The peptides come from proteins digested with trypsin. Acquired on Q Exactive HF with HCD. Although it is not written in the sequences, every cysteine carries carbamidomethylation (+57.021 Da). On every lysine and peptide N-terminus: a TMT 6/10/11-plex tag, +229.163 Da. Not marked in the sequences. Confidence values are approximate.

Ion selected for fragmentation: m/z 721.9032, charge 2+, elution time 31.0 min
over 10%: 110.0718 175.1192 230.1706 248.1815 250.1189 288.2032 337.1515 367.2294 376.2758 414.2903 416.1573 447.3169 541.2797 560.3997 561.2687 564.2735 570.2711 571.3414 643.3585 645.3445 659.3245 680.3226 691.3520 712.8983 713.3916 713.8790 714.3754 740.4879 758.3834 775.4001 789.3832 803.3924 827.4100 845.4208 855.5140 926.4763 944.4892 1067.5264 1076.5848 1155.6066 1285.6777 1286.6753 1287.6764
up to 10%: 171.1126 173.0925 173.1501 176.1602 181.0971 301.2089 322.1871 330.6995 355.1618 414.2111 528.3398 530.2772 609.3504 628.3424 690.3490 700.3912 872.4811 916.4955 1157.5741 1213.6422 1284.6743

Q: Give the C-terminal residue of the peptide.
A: Arginine, written R.

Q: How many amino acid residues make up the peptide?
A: The peptide has 11 residues.

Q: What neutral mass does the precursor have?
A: 1441.792 Da, from (m/z − 1.00728) × 2.

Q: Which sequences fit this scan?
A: HGFGPITTDIR
Posterior probability: 98%

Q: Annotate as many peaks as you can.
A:
110.0718 immonium H
175.1192 y1+
230.1706 whole tag
288.2032 y2+
367.2294 b1+
530.2772 y10-NH3++
628.3424 b4+
712.8983 precursor-H2O++
713.3916 precursor-NH3++
872.4811 y8+
1076.5848 y10+
1155.6066 b9+

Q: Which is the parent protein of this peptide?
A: Mitochondrial peptide methionine sulfoxide reductase (Msra, Q923M1), residues 184 to 194.

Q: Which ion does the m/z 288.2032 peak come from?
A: The identity of the m/z 288.2032 peak is y2+: the last 2 residues (IR), charge 1+.

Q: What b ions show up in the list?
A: b1, b4 and b9.

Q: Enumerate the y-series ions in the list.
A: y1, y2, y8 and y10.